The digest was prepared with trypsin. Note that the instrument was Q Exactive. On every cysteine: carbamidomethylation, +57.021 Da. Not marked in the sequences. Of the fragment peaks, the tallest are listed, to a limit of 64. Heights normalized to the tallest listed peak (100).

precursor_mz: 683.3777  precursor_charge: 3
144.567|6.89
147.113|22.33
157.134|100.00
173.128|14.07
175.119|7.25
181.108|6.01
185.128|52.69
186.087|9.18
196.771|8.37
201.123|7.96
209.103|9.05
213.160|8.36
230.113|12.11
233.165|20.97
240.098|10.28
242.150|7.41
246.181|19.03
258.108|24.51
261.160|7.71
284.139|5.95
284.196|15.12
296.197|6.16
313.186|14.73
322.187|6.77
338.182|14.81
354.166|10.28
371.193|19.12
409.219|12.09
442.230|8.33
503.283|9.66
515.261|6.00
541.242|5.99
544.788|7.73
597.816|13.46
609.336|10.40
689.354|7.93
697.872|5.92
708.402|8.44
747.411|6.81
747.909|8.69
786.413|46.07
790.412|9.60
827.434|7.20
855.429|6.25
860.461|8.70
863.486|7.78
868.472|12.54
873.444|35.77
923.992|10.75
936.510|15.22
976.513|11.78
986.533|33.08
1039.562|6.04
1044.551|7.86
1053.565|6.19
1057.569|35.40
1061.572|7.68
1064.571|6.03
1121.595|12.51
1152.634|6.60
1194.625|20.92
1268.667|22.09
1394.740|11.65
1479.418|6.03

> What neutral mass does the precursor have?
With 1.00728 as the proton mass, (m/z − 1.00728) × 3 = 2047.111 Da.

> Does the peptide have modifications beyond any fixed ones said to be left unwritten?
Negative.

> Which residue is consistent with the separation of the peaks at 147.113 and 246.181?
Peak-to-peak difference 99.068; matches valine (V), residue mass 99.068.

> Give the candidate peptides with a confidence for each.
1) ALQELVSLHAISPWGAEVK, 99%

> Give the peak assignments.
157.13 = a2; 185.13 = b2; 786.41 = y7; 873.44 = y8; 1057.57 = y10; 986.53 = y9; 258.11 = internal QE; 147.11 = y1; 1194.63 = y11; 371.19 = internal LQE; 246.18 = y2; 338.18 = internal SLH; 313.19 = b3; 173.13 = internal SL-CO; 597.82 = y11 2+; 868.47 = y16 2+; 230.11 = internal QE-CO; 409.22 = internal SLHA; 1394.74 = y13; 923.99 = y17-NH3 2+; 240.10 = internal QE-H2O; 503.28 = y5; 209.10 = internal HA; 747.91 = y14 2+ 13C; 213.16 = internal LV; 442.23 = b4; 201.12 = internal SL; 242.15 = internal LQ; 747.41 = y14 2+; 322.19 = internal LHA; 855.43 = y8-H2O; 1039.56 = y10-H2O; 181.11 = internal HA-CO; 541.24 = internal PWGAE; 284.14 = internal PW; 697.87 = y13 2+